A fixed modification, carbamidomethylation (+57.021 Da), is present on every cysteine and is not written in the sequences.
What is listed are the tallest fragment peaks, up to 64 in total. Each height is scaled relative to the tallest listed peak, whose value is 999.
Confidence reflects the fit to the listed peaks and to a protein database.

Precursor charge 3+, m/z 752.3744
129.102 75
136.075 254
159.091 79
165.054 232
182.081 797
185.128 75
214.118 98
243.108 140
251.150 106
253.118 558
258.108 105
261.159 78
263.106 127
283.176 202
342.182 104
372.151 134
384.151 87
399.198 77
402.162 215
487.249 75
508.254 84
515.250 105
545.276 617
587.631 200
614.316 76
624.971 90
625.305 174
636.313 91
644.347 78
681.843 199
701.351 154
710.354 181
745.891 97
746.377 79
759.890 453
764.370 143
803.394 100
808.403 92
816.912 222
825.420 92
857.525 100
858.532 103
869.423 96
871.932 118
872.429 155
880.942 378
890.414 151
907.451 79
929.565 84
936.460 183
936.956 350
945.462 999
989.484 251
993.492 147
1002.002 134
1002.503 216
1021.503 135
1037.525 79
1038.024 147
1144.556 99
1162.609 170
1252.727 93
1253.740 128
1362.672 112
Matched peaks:
182.081: y1 +Y
253.118: y2 +A
746.377: y13++
508.254: b5
636.313: b6 +Q
764.370: b7 +Q
1021.503: b9 +KE
625.305: b11++ +PM
1362.672: b12 +I
681.843: b12++
710.354: b13++ +G
759.890: b14++ +V
816.912: b15++ +N
880.942: b16++ +Q
945.462: b17++ +E
1002.002: b18++ +L
1037.525: b19++ +A
989.484: y9-NH3
701.351: b13-H2O++
808.403: b15-NH3++
871.932: b16-H2O++
872.429: b16-NH3++
936.460: b17-H2O++
936.956: b17-NH3++
993.492: b18-NH3++
185.128: int(LA)
214.118: int(VN)
243.108: int(NQ)
251.150: int(IH)
258.108: int(QE)
342.182: int(PMI)
372.151: int(NQE)
399.198: int(GVNQ)
136.075: imm(Y)
1002.503: b18++ iso1
1038.024: b19++ iso1
Possible sequences:
- EGIHAQQKEPMIGVNQELAY - very high
Mods: none
Molecular formula: C98H155N27O32S
Precursor mass error: -1.7 ppm
Explained intensity: 67%
Backbone bonds with an ion: 13 of 19
Protein's organism: Bos taurus
Neutral mass: 2254.101 Da
Residues whose order the peaks leave open: E1-A5, K8-E9, P10-M11

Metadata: Taxon: Homo sapiens. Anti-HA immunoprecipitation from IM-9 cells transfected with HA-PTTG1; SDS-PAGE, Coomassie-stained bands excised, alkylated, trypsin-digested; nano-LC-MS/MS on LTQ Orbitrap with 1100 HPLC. Conditions of this sample: strain: IM-9; material: cells; genotype: overexpression of HA-PTTG1; treatment: anti-HA immunoprecipitation (bait HA-PTTG1); extract: anti-HA agarose immunoprecipitate, SDS-PAGE gel bands. Enzyme: trypsin. Tandem mass spectra were obtained on LTQ Orbitrap by means of HCD fragmentation.